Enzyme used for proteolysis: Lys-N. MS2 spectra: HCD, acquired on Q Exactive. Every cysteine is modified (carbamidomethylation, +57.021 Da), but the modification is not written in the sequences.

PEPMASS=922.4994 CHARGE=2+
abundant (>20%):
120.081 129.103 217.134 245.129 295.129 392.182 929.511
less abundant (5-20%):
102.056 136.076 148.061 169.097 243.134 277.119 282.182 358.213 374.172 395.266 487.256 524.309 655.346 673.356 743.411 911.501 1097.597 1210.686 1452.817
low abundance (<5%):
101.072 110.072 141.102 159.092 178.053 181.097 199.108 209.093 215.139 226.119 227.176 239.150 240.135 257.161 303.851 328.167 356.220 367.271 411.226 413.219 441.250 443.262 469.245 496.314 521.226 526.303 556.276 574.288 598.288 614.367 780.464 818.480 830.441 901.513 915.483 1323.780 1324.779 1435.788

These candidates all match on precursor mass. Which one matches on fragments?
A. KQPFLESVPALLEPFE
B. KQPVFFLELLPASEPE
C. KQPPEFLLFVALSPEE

A, that is, KQPFLESVPALLEPFE. Matched b and y fragment ions: 14 for A, 2 for B and 2 for C.

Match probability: 0.99
Identified fragments:
- 101.072: immonium Q
- 102.056: immonium E
- 120.081: immonium F
- 141.102: internal PA-CO
- 148.061: y1
- 169.097: internal PA
- 215.139: internal LE-CO
- 217.134: internal PF-CO
- 226.119: internal QP
- 227.176: internal LL
- 239.150: b2-H2O
- 240.135: b2-NH3
- 243.134: internal LE
- 245.129: internal PF
- 257.161: b2
- 277.119: y2-H2O
- 282.182: internal PAL
- 295.129: y2
- 356.220: internal LLE
- 358.213: internal PFL
- 374.172: y3-H2O
- 392.182: y3
- 395.266: internal PALL
- 487.256: internal PFLE
- 521.226: y4
- 524.309: internal PALLE
- 574.288: internal PFLES
- 614.367: b5
- 673.356: internal PFLESV
- 743.411: b6
- 830.441: b7
- 901.513: a8
- 911.501: b8-H2O
- 915.483: y8
- 929.511: b8
- 1097.597: b10
- 1210.686: b11
- 1323.780: b12
- 1324.779: b12 isotope
- 1435.788: b13-NH3
- 1452.817: b13